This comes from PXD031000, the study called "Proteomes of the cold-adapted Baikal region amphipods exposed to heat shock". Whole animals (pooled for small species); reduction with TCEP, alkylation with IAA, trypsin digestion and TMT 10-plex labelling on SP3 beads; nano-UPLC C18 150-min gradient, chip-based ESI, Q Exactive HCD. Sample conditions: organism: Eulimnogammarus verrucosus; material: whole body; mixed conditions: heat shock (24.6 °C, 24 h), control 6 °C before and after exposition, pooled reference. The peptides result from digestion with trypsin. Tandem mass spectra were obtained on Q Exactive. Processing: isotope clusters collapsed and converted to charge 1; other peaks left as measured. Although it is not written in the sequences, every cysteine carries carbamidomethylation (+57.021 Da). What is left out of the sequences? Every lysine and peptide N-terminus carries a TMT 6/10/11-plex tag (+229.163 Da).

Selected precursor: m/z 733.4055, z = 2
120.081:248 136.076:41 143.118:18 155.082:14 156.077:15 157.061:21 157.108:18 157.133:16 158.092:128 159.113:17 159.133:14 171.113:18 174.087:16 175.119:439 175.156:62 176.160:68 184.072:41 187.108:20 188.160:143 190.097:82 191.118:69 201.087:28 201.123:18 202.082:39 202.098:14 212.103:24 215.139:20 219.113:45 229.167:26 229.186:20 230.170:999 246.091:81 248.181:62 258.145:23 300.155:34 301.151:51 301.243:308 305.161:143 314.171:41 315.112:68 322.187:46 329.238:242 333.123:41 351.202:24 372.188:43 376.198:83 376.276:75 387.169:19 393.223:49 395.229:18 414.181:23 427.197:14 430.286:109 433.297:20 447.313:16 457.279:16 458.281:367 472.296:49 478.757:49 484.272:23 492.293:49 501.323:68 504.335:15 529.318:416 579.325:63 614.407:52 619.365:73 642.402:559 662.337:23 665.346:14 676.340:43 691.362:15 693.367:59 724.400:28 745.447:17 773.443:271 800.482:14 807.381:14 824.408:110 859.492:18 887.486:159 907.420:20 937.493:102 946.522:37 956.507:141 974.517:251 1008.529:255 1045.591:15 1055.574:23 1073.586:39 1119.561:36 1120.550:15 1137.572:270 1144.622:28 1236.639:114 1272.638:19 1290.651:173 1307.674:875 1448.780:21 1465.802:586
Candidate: VEAIMNSVAFR - very strong, 99%
PTMs: only the fixed ones
Elemental formula: C62[13C]4H109N16[15N]O18S
Theoretical neutral mass: 1464.7962 Da
Precursor mass error: +0.2 ppm
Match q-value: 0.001
Precursor neutral mass: 1464.796 Da
Residues the ladder does not order: none
Peak labels:
175.119,y1 +R
322.187,y2 +F
393.223,y3 +A
492.293,y4 +V
579.325,y5 +S
693.367,y6 +N
824.408,y7 +M
937.493,y8 +I
1008.529,y9 +A
1137.572,y10 +E
329.238,b1 +V
458.281,b2 +E
529.318,b3 +A
642.402,b4 +I
773.443,b5 +M
887.486,b6 +N
974.517,b7 +S
1073.586,b8 +V
1144.622,b9 +A
157.108,y1-H2O
158.092,y1-NH3
305.161,y2-NH3
376.198,y3-NH3
676.340,y6-NH3
807.381,y7-NH3
1119.561,y10-H2O
1120.550,y10-NH3
956.507,b7-H2O
1055.574,b8-H2O
301.243,a1
430.286,a2
501.323,a3
614.407,a4
745.447,a5
859.492,a6
946.522,a7
1045.591,a8
724.400,precursor-H2O 2+
1465.802,precursor
143.118,int VA-CO
159.113,int SV-CO
171.113,int VA
174.087,int NS-CO
184.072,int NS-H2O
187.108,int SV
191.118,int AF-CO
201.087,int EA
202.082,int NS
219.113,int AF
246.091,int MN
258.145,int SVA
301.151,int NSV
314.171,int EAI
315.112,int MNS-H2O
333.123,int MNS
372.188,int NSVA
120.081,imm F
230.170,whole tag